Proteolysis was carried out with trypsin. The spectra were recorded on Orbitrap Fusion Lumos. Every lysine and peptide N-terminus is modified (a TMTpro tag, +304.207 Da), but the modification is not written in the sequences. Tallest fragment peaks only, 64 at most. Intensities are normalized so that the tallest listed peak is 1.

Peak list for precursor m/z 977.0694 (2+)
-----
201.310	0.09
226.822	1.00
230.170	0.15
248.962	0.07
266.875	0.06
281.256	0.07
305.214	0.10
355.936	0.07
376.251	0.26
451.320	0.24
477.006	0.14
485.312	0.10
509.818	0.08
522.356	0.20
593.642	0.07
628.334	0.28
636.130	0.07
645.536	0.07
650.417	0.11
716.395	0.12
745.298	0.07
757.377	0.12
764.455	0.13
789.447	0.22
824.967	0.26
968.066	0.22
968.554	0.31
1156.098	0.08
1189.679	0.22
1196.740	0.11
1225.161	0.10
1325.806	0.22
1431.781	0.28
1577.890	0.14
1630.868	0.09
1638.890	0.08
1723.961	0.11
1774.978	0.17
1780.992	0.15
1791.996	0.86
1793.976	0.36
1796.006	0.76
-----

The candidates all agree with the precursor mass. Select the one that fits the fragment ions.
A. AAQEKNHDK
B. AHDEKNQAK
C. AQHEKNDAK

B

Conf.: high
Ion assignments: [(968.554, "precursor-17^2"), (628.334, "b(3)"), (1431.781, "b(7)"), (376.251, "b(1)"), (451.320, "y(1)"), (1189.679, "b(5)"), (1325.806, "y(6)"), (968.066, "precursor-18^2"), (789.447, "y(8)^2"), (522.356, "y(2)"), (1577.890, "y(8)"), (764.455, "y(4)"), (757.377, "b(4)"), (716.395, "b(7)^2"), (650.417, "y(3)"), (485.312, "a(2)"), (305.214, "tag ion")]